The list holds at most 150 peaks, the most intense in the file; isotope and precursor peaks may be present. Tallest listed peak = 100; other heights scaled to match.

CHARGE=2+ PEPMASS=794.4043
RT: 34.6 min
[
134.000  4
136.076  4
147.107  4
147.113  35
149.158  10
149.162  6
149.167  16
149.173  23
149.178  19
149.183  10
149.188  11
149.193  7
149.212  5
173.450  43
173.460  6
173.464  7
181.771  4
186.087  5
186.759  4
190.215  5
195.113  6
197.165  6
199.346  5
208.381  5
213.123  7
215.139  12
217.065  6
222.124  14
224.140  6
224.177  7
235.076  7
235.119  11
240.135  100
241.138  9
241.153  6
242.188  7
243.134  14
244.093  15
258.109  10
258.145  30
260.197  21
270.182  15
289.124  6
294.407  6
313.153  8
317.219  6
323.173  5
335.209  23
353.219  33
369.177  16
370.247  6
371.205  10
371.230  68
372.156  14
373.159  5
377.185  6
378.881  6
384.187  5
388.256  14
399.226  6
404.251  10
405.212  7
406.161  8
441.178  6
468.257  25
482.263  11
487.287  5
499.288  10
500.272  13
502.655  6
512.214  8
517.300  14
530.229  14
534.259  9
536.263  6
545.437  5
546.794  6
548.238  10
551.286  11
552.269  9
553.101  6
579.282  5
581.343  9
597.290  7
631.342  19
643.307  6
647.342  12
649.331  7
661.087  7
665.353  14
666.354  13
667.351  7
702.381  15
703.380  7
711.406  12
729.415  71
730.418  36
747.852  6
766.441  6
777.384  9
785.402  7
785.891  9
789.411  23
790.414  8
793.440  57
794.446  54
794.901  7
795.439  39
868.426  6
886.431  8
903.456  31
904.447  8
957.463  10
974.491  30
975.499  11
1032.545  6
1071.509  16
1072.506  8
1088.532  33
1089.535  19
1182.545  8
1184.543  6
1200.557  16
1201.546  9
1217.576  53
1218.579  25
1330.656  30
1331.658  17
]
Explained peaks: 147.113 is y(1) | 186.087 is internal-NA | 215.139 is internal-IE-28 | 240.135 is b(2)-18 | 241.138 is b(2)-18 isotope | 242.188 is y(2)-18 | 243.134 is internal-IE | 244.093 is internal-EN | 258.109 is internal-EQ | 258.145 is b(2) | 260.197 is y(2) | 353.219 is b(3)-18 | 370.247 is y(3)-18 | 371.230 is b(3) | 388.256 is y(3) | 482.263 is b(4)-18 | 499.288 is y(4)-18 | 500.272 is b(4) | 517.300 is y(4) | 536.263 is b(10)^2 | 597.290 is b(5)-17 | 631.342 is y(5) | 702.381 is y(6) | 703.380 is y(6) isotope | 785.402 is parent-18^2 | 785.891 is parent-17^2 | 789.411 is y(7) | 790.414 is y(7) isotope | 868.426 is b(8)-18 | 886.431 is b(8) | 903.456 is y(8) | 957.463 is b(9) | 974.491 is y(9) | 975.499 is y(9) isotope | 1071.509 is b(10) | 1072.506 is b(10) isotope | 1088.532 is y(10) | 1089.535 is y(10) isotope | 1182.545 is b(11)-18 | 1200.557 is b(11) | 1217.576 is y(11) | 1218.579 is y(11) isotope | 1330.656 is y(12) | 1331.658 is y(12) isotope
Likeliest peptide: EKIENANSANEQIK
Probability: 0.99
PTMs: none
Elemental formula: C65H110N20O26
Precursor mass error: +2.5 ppm
Taxon: Fusobacterium nucleatum
Observed mass: 1586.794 Da
Order not shown by the fragments: E1-K2

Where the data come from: Sampled organism(s): Fusobacterium nucleatum subsp. nucleatum ATCC 23726. Sample conditions: strain: ATCC 23726; material: cells; genome: NZ_CP028109.1. Proteolytic enzyme: trypsin. Instrument: Orbitrap Fusion (fragmentation by HCD).